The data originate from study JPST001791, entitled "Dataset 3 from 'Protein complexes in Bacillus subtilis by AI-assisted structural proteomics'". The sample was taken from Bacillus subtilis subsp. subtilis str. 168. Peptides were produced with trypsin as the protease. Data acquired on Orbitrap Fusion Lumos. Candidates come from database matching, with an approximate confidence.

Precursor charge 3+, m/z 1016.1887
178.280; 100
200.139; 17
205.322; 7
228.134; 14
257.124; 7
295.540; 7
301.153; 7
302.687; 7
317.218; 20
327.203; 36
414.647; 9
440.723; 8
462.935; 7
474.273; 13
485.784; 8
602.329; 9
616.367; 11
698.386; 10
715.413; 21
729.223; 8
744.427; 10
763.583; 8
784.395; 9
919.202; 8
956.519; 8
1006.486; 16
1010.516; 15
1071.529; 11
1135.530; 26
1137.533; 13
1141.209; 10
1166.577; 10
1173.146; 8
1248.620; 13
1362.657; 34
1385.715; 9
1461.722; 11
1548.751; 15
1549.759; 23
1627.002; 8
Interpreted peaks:
200.14: a2
228.13: b2
257.12: internal-QQ
301.15: internal-ATQ
317.22: y3
327.20: b3
474.27: b4
602.33: b5
616.37: y6
698.39: b6-17
715.41: b6
744.43: y8
1006.49: y10
1010.52: precursor-17(3+)
1071.53: y11-64
1135.53: y11
1166.58: y23(2+)
1248.62: y12
1362.66: y13
1385.72: b13
1461.72: y14
1548.75: y15
1549.76: y15 M+1
Assignment: NLVFQIGANATQQISVNIEDM[Oxidation]GADALGIK (0.99)
PTMs: oxidation on M21 | Calculated mass: 3045.5441 Da | Error: +0.1 ppm | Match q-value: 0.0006 | Taxon: Bacillus subtilis | Precursor neutral mass: 3045.544 Da